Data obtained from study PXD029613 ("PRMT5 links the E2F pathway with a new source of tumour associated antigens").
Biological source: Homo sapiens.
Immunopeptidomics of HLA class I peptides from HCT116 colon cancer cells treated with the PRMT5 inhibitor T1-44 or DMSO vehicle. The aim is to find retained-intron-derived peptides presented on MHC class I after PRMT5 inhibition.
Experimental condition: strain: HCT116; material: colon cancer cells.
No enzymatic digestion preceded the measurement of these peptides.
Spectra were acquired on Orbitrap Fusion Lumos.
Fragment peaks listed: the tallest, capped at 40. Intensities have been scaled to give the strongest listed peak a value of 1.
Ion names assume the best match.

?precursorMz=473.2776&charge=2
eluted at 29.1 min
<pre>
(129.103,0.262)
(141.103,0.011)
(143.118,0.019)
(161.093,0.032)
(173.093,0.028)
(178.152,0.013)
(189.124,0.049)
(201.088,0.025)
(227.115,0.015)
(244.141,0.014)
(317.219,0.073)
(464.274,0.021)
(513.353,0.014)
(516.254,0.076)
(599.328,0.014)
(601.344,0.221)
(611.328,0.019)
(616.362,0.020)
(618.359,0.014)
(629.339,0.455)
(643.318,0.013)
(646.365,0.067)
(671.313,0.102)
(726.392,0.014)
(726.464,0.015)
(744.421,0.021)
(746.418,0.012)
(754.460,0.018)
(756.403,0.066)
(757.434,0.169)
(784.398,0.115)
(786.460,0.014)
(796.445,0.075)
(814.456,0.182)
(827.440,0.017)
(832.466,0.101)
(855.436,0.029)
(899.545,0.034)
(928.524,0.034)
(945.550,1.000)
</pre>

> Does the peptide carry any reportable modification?
No, none to report.

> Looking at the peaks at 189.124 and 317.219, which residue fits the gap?
Taking the difference yields 128.095, in agreement with lysine (K), residue mass 128.095.

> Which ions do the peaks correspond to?
y2 (189.124), b2-NH3 (227.115), b2 (244.141), y3 (317.219), parent-H2O^2 (464.274), b5 (516.254), a6 (601.344), b6-H2O (611.328), b6 (629.339), b7 (757.434), a8 (786.460), b8-H2O (796.445), b8 (814.456), parent (945.550)

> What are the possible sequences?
{"SRQGSIKGL": "99%"}